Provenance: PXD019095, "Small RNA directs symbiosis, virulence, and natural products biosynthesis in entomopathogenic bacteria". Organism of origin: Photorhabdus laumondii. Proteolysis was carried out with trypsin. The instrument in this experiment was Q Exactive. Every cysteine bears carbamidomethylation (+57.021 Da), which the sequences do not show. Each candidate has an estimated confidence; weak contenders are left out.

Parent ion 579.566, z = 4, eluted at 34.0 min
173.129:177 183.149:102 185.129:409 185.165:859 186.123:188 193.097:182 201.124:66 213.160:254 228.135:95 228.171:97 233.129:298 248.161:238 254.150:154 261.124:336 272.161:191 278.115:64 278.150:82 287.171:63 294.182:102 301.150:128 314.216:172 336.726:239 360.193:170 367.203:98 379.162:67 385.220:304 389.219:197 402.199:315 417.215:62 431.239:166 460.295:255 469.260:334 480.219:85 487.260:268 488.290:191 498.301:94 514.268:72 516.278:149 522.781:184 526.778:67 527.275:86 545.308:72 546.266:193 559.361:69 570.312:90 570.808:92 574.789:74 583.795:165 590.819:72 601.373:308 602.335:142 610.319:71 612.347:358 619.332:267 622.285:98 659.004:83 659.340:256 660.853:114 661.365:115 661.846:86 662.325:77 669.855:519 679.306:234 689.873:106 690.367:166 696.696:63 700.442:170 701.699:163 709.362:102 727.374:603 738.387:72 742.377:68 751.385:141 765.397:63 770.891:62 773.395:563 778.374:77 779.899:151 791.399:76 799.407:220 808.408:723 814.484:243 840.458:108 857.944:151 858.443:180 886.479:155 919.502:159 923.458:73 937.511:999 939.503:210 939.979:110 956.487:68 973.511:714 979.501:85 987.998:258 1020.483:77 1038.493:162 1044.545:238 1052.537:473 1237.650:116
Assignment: LVKPYVGGYTGKDPLDNLHTK (prob. 0.99)
Share of listed intensity explained: 61% | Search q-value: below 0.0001 | Protein's organism: Photorhabdus laumondii | Precursor neutral mass: 2314.235 Da | Residues whose order the peaks leave open: L1-V2, P4-Y5, T20-K21
Fragment ions:
248.16	y2
385.22	y3
498.30	y4
612.35	y5
727.37	y6
840.46	y7
937.51	y8
469.26	y8++
1052.54	y9
526.78	y9++
590.82	y10++
1237.65	y11
619.33	y11++
669.86	y12++
751.39	y13++
779.90	y14++
808.41	y15++
857.94	y16++
988.00	y18++
659.00	y18+++
701.70	y19+++
213.16	b2
601.37	b5
700.44	b6
814.48	b8
689.87	b13++
367.20	y3-H2O
709.36	y6-H2O
919.50	y8-H2O
660.85	y12-H2O++
742.38	y13-H2O++
770.89	y14-H2O++
799.41	y15-H2O++
185.17	a2
186.12	int. GK
228.14	int. NL
228.17	int. VK
233.13	int. PY-CO
261.12	int. PY
278.12	int. GGY
287.17	int. TGK
301.15	int. GKD
360.19	int. PYV
379.16	int. GGYT
389.22	int. KPY
402.20	int. TGKD
417.22	int. PYVG
480.22	int. DNLH
488.29	int. VKPY
690.37	int. PLDNLH
527.28	y9++ M+1
661.37	y12-H2O++ M+1
858.44	y16++ M+1
Another precursor seems to contribute: LASLNIDHFK [z=2] - b2 185.13, b3 272.16, y2 294.18, y3 431.24, y4 546.27, y6 773.40, y7 886.48, y8 973.51, y9 1044.55